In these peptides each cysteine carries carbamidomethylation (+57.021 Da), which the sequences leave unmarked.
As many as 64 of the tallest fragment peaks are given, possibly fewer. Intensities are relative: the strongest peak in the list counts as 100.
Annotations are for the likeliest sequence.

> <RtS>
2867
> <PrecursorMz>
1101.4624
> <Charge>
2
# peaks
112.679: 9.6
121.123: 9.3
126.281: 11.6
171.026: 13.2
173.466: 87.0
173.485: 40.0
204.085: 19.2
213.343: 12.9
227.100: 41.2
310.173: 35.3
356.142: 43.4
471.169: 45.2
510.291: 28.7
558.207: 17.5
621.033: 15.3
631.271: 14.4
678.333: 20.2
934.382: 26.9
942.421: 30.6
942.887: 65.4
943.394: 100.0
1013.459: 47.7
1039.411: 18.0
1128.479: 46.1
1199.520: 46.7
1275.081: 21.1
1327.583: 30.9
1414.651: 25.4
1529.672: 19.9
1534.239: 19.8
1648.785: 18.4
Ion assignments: 943.394: y17++ isotope; 942.887: y17++; 1013.459: y9; 1199.520: y11; 1128.479: y10; 471.169: int PEED; 356.142: int PEE; 227.100: int PE; 310.173: y2; 1327.583: y12; 942.421: y8; 510.291: y4; 934.382: y17-NH3++
First choice: ESTPEEDSQADASNCASLYK - secure, 99%
Mods: only the fixed ones
Formula: C88H136N24O40S
Precursor mass error: +1.6 ppm
Explained intensity: 60%
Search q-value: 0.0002
Observed mass: 2200.910 Da

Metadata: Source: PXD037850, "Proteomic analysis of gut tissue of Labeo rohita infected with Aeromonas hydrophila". The specimen is from Labeo rohita. SDS lysis, FASP trypsin digestion, C18 tip cleanup; 1 ug peptides on Easy-nLC 1200 with Orbitrap Fusion, 120 min gradient, DDA, label-free quantification. Enzymatic digestion was performed using trypsin. Instrument: Orbitrap Fusion, HCD.